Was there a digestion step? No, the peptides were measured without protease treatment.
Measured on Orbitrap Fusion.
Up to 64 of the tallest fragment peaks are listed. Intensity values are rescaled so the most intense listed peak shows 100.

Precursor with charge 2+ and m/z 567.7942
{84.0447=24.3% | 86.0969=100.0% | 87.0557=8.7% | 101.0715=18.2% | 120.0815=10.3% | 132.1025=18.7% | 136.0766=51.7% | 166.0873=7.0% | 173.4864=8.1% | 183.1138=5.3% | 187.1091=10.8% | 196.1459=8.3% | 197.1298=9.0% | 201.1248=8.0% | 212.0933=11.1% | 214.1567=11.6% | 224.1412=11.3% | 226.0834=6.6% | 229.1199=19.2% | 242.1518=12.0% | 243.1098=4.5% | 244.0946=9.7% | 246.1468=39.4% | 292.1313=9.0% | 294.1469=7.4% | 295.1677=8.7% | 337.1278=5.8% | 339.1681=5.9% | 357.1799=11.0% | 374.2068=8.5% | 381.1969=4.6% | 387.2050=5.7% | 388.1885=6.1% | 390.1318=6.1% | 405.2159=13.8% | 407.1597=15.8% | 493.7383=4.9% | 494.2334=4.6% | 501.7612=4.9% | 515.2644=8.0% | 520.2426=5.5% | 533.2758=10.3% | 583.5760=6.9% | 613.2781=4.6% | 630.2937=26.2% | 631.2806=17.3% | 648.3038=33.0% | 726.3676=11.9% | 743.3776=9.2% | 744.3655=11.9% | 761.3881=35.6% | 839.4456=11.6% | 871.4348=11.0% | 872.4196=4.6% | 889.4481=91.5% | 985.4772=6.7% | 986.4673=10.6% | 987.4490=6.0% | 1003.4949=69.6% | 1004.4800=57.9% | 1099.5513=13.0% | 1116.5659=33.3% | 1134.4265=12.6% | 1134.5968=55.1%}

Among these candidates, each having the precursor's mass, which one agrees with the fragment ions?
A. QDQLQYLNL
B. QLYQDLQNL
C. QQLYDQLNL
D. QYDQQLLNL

B; QLYQDLQNL. b and y ion matches: 5 for A, 10 for B, 6 for C and 6 for D.

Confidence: 99%
Assignments:
132.1025  y1
246.1468  y2
374.2068  y3
242.1518  b2
405.2159  b3
533.2758  b4
648.3038  b5
761.3881  b6
889.4481  b7
1003.4949  b8
229.1199  y2-NH3
357.1799  y3-NH3
224.1412  b2-H2O
387.2050  b3-H2O
388.1885  b3-NH3
515.2644  b4-H2O
630.2937  b5-H2O
631.2806  b5-NH3
743.3776  b6-H2O
744.3655  b6-NH3
871.4348  b7-H2O
872.4196  b7-NH3
985.4772  b8-H2O
986.4673  b8-NH3
101.0715  a1
214.1567  a2
243.1098  int QN
244.0946  int QD
292.1313  int YQ
407.1597  int YQD
520.2426  int LYQD
84.0447  imm(Q-NH3)
86.0969  imm(L/I)
87.0557  imm(N)
136.0766  imm(Y)